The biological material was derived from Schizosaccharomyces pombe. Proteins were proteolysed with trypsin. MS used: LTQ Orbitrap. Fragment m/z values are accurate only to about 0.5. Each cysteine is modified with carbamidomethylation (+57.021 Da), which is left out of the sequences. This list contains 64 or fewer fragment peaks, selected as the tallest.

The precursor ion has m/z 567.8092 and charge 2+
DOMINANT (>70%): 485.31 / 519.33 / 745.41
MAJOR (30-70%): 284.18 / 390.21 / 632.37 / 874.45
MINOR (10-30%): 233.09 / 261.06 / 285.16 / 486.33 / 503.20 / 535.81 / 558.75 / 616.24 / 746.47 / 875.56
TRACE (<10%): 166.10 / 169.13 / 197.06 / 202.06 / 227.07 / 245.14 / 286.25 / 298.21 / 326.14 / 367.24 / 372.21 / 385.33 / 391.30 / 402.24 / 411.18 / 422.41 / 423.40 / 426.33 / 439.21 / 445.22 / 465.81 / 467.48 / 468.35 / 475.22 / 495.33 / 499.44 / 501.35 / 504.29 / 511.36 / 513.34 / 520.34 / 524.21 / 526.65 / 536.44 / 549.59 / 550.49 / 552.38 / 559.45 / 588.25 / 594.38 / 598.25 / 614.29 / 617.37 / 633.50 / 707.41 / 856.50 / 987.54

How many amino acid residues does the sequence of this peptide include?
10 amino acid residues.

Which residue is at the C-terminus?
Residue: lysine (K).

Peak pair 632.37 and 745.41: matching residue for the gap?
Spacing 113.04 -> leucine or isoleucine (L/I), residue mass 113.08.

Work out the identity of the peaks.
233.09: a2
261.06: b2
372.21: b3-H2O
390.21: b3
391.30: b3 13C
475.22: a4
485.31: b4-H2O or y9-H2O²⁺
503.20: b4
504.29: b4 13C
519.33: y5
520.34: y5 13C
558.75: precursor-H2O²⁺
598.25: b5-H2O
614.29: y6-H2O
616.24: b5
617.37: b5 13C
632.37: y6
633.50: y6 13C
745.41: y7
746.47: y7 13C
856.50: y8-H2O
874.45: y8
875.56: y8 13C
987.54: y9

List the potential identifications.
M(+15.99)LEIIPSSTK
ID confidence: 99%
Alternatives: -

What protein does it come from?
RNA-binding protein involved in heterochromatin assembly dri1 (dri1, O13801), residues 306 to 315.

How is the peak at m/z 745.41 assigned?
The peak at m/z 745.41 is y7: the last 7 residues (IIPSSTK), charge 1+.

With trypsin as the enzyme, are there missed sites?
No site was missed.